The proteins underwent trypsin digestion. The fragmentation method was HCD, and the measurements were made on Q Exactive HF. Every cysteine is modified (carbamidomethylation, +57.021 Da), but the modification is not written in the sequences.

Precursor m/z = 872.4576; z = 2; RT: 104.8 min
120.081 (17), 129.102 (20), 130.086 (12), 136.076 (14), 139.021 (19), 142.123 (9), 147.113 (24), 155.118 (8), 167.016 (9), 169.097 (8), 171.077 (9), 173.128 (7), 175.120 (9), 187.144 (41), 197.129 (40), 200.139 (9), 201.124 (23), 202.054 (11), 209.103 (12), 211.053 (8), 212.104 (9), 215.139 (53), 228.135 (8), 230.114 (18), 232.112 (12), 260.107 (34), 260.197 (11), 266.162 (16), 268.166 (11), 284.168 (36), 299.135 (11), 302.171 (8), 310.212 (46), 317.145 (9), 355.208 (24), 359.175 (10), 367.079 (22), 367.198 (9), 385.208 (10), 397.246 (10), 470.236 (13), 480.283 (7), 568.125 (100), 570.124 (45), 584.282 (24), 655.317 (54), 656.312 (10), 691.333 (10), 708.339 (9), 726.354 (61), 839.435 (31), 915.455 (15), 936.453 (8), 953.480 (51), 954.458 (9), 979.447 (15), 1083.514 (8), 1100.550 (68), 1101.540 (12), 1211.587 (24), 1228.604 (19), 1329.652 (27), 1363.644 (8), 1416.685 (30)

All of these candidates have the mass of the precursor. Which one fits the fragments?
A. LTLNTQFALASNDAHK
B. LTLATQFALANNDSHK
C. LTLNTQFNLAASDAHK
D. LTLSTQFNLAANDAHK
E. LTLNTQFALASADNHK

D: LTLSTQFNLAANDAHK. Matched b and y ions by option: 7 for A, 4 for B, 6 for C, 14 for D and 5 for E.

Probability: 99%
Peak assignments:
- Imm-F, 120.081
- y1-H2O, 129.102
- y1-NH3, 130.086
- y1, 147.113
- int. LS-CO, 173.128
- a2, 187.144
- b2-H2O, 197.129
- int. NL-CO, 200.139
- int. LS, 201.124
- int. AH, 209.103
- int. TQ-H2O, 212.104
- b2, 215.139
- int. NL, 228.135
- int. TQ, 230.114
- y2-H2O, 266.162
- y2, 284.168
- int. STQ-H2O, 299.135
- int. TLS, 302.171
- b3-H2O, 310.212
- int. STQ, 317.145
- y3, 355.208
- b4-H2O, 397.246
- y4, 470.236
- y5, 584.282
- y6, 655.317
- y7-H2O, 708.339
- y7, 726.354
- y8, 839.435
- y9-NH3, 936.453
- y9, 953.480
- y10-NH3, 1083.514
- y10, 1100.550
- y11-NH3, 1211.587
- y11, 1228.604
- y12, 1329.652
- y13, 1416.685